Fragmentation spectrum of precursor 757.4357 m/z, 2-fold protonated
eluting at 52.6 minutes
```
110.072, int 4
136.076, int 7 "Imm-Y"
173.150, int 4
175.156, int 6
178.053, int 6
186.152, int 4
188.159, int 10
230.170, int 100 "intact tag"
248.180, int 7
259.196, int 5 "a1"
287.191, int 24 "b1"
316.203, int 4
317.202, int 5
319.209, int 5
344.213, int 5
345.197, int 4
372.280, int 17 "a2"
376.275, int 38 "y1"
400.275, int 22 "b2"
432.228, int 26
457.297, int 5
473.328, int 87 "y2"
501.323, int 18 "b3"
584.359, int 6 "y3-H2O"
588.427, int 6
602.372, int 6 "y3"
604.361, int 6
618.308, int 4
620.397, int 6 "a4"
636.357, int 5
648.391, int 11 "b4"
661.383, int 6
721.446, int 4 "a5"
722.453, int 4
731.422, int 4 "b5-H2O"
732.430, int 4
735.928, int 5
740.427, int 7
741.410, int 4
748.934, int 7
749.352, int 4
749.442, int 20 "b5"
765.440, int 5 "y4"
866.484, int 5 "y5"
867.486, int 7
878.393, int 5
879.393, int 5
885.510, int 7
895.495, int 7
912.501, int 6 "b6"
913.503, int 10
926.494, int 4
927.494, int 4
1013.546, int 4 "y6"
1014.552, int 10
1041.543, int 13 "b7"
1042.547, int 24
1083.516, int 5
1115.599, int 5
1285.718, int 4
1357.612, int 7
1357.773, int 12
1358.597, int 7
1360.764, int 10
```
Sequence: (+229.16)-GLTFTYEPK(+229.16)
Conf.: secure
Modifications: a TMT 6/10/11-plex tag on the N-terminus and a TMT 6/10/11-plex tag on K9; Theoretical neutral mass: 1512.8594 Da; Bonds covered: 8 of 8; Order taken from the database: none

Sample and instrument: Digest: trypsin.